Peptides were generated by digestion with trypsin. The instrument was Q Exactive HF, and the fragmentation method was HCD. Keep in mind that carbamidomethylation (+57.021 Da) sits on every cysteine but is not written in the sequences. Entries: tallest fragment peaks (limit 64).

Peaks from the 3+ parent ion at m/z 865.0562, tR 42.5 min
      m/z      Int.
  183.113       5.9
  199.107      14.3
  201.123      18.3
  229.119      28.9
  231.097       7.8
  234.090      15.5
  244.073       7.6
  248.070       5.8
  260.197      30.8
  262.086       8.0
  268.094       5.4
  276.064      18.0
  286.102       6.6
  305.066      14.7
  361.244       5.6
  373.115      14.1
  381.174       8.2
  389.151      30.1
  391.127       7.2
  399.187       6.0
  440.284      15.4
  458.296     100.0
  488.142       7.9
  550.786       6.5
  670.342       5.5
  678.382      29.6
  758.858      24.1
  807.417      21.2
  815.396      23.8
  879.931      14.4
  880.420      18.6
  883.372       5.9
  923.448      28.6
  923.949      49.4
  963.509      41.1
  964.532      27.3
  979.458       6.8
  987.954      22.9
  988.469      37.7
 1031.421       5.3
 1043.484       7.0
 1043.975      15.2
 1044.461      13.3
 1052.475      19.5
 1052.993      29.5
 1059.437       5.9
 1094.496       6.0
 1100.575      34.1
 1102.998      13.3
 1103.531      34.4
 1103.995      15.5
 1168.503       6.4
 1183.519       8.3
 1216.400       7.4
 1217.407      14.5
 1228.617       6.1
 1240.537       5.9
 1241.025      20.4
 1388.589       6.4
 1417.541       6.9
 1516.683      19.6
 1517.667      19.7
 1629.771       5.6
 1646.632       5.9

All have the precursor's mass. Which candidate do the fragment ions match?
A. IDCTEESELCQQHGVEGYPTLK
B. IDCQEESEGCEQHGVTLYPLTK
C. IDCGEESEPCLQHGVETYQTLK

(A)
Per candidate, the matched b and y ions number 19 for A, 6 for B and 6 for C.

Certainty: 99%
Labelled peaks: 458.30 = y4 | 923.95 = y16++ isotope | 963.51 = y9 | 1100.58 = y10 | 260.20 = y2 | 389.15 = b3 | 678.38 = y6 | 229.12 = b2 | 923.45 = y16++ | 758.86 = y13++ | 815.40 = y14++ | 987.95 = y17++ | 807.42 = y7 | 1052.48 = y18++ | 201.12 = a2 | 276.06 = internal DC | 234.09 = internal CT-CO | 440.28 = y4-H2O | 1043.98 = y18-NH3++ | 879.93 = y15++ | 199.11 = internal PT | 373.12 = internal CTE-H2O | 1103.00 = y19++ | 262.09 = internal CT | 231.10 = internal TE | 244.07 = internal CT-H2O | 391.13 = internal CTE | 1043.48 = y18-H2O++ | 979.46 = y17-NH3++ | 550.79 = y10++ | 1228.62 = y11 | 1094.50 = y19-NH3++ | 1059.44 = b9-H2O | 1240.54 = y21++ | 248.07 = internal DC-CO | 361.24 = y3 | 670.34 = y12-NH3++